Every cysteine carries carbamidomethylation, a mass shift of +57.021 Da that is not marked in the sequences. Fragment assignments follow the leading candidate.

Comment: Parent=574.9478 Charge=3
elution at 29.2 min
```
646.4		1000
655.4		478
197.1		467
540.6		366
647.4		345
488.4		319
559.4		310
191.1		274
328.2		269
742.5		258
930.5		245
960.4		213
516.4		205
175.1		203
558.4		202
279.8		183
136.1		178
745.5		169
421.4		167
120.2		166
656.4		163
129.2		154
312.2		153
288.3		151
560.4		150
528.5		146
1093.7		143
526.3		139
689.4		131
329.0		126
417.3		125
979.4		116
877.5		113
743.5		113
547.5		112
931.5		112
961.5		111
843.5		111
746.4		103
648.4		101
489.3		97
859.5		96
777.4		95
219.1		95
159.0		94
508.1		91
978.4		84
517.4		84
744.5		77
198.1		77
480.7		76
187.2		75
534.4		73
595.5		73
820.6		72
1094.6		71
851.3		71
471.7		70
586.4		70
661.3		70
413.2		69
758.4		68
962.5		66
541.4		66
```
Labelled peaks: 175.1 = y1+ +R; 288.3 = y2+ +L; 417.3 = y3+ +E; 488.4 = y4+ +A; 559.4 = y5+ +A; 646.4 = y6+ +S; 745.5 = y7+ +V; 219.1 = b2+ +AF; 820.6 = b7+; 877.5 = b8+ +G; 978.4 = b9+ +T; 960.4 = b9-H2O+; 191.1 = a2+; 120.2 = imm F; 489.3 = y4+ 13C; 560.4 = y5+ 13C; 647.4 = y6+ 13C; 746.4 = y7+ 13C; 961.5 = b9-H2O+ 13C
Best hit: AFDKDQDGTVSAAELR
Probability: 99%
Modifications: none
Molecular formula: C72H115N21O28
Calculated monoisotopic mass: 1721.8220 Da
Error: -0.3 ppm
Cleavages seen: 10 of 15
Source protein: EF-hand domain-containing protein (A0A913X793)
Species: Exaiptasia diaphana
Observed mass: 1721.822 Da
Order not shown by the fragments: A1-F2, D3-D7

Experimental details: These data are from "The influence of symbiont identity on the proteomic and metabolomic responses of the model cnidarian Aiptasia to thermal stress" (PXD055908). The sample analysed here came from Exaiptasia diaphana. Sample conditions: material: host tissue fraction (symbionts removed). The sample was digested using trypsin. The mass spectrometer used was Orbitrap Fusion Lumos, with HCD as the fragmentation method. Fragment m/z values are accurate only to about 0.5.